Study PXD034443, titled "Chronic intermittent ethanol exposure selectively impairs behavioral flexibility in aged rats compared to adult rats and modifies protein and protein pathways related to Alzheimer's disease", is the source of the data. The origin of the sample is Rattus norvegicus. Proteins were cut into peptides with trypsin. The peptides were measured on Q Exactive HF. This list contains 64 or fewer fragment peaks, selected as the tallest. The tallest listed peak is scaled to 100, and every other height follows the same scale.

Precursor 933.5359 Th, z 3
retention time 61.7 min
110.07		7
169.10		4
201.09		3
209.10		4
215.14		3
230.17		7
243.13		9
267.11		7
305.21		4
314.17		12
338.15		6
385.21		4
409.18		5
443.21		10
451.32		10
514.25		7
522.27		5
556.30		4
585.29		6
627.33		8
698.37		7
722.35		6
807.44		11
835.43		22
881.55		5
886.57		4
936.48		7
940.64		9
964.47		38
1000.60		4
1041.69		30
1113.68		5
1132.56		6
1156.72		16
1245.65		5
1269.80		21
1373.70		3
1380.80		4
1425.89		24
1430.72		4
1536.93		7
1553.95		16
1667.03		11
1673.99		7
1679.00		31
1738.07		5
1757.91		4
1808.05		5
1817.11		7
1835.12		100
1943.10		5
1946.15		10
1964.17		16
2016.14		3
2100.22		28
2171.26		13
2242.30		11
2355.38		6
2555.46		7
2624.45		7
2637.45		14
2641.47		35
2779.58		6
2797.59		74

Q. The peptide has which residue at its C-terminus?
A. Lysine (K)

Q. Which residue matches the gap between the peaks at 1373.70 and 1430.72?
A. Gap of 57.02 observed, consistent with residue mass 57.02 for glycine (G).

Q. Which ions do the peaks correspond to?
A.
110.07  imm. H
169.10  PA internal
201.09  EA internal
209.10  AH internal
215.14  a2
243.13  b2
267.11  HE internal
305.21  whole tag
314.17  b3
338.15  AHE internal
385.21  AELA internal
409.18  AAHE internal
443.21  b4
451.32  y1
556.30  b5
627.33  b6
698.37  b7
807.44  a8
835.43  b8
936.48  a9
940.64  y3
964.47  b9
1041.69  y4
1132.56  b11
1156.72  y5
1245.65  b12
1269.80  y6
1373.70  b13
1425.89  y8
1430.72  b14
1536.93  y9-NH3
1553.95  y9
1667.03  y10
1738.07  y11
1757.91  b17
1817.11  y12-H2O
1835.12  y12
1946.15  y13-H2O
1964.17  y13

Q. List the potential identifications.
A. LEAELAAHEPAIQGVLDTGK[TMTpro]K[TMTpro] - very strong

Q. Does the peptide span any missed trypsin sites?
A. 1, on the C-terminal side of K20.

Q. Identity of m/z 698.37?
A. Assignment for m/z 698.37: b7, i.e. the first 7 residues (LEAELAA), charge 1+.

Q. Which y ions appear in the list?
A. y1, y3, y4, y5, y6, y8, y9, y10, y11, y12 and y13.